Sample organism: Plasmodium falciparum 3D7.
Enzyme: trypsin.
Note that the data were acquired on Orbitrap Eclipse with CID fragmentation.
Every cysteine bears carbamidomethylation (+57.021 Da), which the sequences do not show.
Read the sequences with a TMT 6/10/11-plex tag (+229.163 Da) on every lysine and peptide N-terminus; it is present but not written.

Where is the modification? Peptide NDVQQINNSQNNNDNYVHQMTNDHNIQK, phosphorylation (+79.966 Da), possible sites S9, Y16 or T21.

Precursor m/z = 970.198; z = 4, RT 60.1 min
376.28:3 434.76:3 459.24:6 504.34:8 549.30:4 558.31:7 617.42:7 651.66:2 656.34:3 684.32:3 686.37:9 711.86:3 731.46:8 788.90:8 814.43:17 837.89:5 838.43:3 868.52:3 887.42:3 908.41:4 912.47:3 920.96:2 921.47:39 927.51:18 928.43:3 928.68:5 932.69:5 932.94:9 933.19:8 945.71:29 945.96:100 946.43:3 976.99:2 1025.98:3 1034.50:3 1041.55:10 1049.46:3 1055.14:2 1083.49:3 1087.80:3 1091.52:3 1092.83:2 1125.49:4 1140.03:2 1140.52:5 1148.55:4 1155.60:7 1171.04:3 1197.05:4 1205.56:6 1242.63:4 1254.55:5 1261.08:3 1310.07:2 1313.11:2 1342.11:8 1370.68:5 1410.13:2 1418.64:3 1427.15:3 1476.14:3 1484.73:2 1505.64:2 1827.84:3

Checked against y11++ at 837.89, y12++ at 887.42 and b18++ at 1171.04: T21 fits, no fit for Y16. For y11++ at 837.89, y18++ at 1254.55 and b10 at 1370.68, T21 gives a match and placement on S9 gives none. NDVQQINNSQNNNDNYVHQMT[+79.9663]NDHNIQK, with T21 as the site.

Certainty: near certain, 99%
Explained peaks: 376.28 y1 | 504.34 y2 | 617.42 y3 | 731.46 y4 | 868.52 y5 | 434.76 y5++ | 549.30 y7++ | 837.89 y11++ | 887.42 y12++ | 1025.98 y14++ | 684.32 y14+++ | 1083.49 y15++ | 1140.52 y16++ | 1254.55 y18++ | 908.41 y20+++ | 1476.14 y22++ | 459.24 b2 | 558.31 b3 | 686.37 b4 | 814.43 b5 | 927.51 b6 | 1041.55 b7 | 1155.60 b8 | 1242.63 b9 | 1370.68 b10 | 1484.73 b11 | 1827.84 b14 | 1171.04 b18++ | 1505.64 b23++ | 1087.80 b25+++ | 1125.49 b26+++ | 656.34 y9-H3PO4++ | 788.90 y11-H3PO4++ | 838.43 y12-H3PO4++ | 976.99 y14-H3PO4++ | 1034.50 y15-H3PO4++ | 1091.52 y16-H3PO4++ | 1148.55 y17-H3PO4++ | 1205.56 y18-H3PO4++ | 1310.07 y19-NH3++ | 1313.11 y20-H3PO4++ | 1427.15 y22-H3PO4++ | 1342.11 b21-H3PO4++ | 945.71 p-H3PO4++++ | 945.96 p-H3PO4++++ iso1